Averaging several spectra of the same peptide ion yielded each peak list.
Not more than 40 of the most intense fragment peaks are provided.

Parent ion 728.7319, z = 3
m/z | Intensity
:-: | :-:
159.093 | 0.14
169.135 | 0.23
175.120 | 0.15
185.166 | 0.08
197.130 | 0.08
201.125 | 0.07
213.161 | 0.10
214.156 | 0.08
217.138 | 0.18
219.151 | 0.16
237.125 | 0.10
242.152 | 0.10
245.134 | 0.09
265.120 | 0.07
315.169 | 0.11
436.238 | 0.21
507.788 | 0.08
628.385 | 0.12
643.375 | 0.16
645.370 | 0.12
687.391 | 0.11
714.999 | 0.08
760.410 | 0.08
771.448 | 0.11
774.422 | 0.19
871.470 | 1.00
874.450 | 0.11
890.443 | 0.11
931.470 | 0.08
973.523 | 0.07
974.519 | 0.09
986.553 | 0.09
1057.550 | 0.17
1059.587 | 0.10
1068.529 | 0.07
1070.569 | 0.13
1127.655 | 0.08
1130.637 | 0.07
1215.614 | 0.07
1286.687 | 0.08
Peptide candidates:
1. KGEPVFLKDIWPSAQEIAR [high, 90%]
PTMs: none; Elemental formula: C101H158N26O28; Calculated monoisotopic mass: 2183.1739 Da; Cleavages seen: 8 of 18
Marked peaks:
  159.09 imm W
  169.14 int. PV-CO
  175.12 y1
  197.13 int. PV
  315.17 b3
  436.24 y8 2+
  507.79 b9 2+
  687.39 y6
  771.45 b7
  774.42 y7
  871.47 y8
  1057.55 y9
  1127.66 b10

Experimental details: Material from Escherichia coli was analysed. The peptide ions were fragmented by HCD.